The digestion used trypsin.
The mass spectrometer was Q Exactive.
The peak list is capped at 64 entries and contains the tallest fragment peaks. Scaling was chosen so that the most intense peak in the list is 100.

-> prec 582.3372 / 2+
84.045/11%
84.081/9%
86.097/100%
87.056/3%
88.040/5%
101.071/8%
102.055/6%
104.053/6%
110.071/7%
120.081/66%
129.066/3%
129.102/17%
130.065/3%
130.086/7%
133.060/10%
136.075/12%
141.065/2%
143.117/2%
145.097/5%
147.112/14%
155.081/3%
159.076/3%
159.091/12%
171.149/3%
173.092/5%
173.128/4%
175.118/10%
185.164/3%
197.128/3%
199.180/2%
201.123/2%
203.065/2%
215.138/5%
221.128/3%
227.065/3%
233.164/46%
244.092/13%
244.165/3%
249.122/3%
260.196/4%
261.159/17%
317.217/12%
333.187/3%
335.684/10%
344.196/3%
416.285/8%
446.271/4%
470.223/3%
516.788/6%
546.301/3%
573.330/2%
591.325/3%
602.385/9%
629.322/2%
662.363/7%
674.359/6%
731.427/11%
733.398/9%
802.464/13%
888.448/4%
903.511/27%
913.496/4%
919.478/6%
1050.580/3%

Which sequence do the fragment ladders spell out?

The neutral mass calculated from the precursor m/z 582.3372 and charge 2+ is 1162.660 Da.

y series (read from the C-terminus; start 19.018, water plus a proton):
y1 147.112: +128.094 = K
y2 260.196: +113.084 = L/I
y3 317.217: +57.021 = G
y4 416.285: +99.068 = V
y6 602.385: +186.100 = possibly S + V
y7 731.427: +129.042 = E
y8 802.464: +71.037 = A
y9 903.511: +101.047 = T
y10 1050.580: +147.069 = F
Step from the final y ion to the whole peptide (MH+): 113.09 = L/I

So far the sequence reads LFTAE[gap 186.100]VGLK, with masses in place of the unread parts. L = Leu or Ile.

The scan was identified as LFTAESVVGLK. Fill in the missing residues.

SV weighs 186.100, for the gap of 186.100.
The peptide's calculated mass is 1162.660 Da.

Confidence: almost certain
Labelled peaks: 84.045 -> immonium E-18, 84.081 -> immonium K-17, 86.097 -> immonium L/I, 102.055 -> immonium E, 120.081 -> immonium F, 129.102 -> y(1)-18, 130.086 -> y(1)-17, 145.097 -> int. TA-28, 147.112 -> y(1), 155.081 -> int. TA-18, 173.092 -> int. TA, 221.128 -> int. FT-28, 233.164 -> a(2), 249.122 -> int. FT, 260.196 -> y(2), 261.159 -> b(2), 317.217 -> y(3), 344.196 -> b(3)-18, 416.285 -> y(4), 516.788 -> y(10)-18^2, 573.330 -> parent-18^2, 602.385 -> y(6), 731.427 -> y(7), 802.464 -> y(8), 903.511 -> y(9), 1050.580 -> y(10)
Probable co-eluting peptide: RLFEQLAGADQAISAR (3+), giving 175.118 -> y(1), 333.187 -> y(3), 446.271 -> y(4), 546.301 -> b(4), 674.359 -> b(5), 888.448 -> y(9)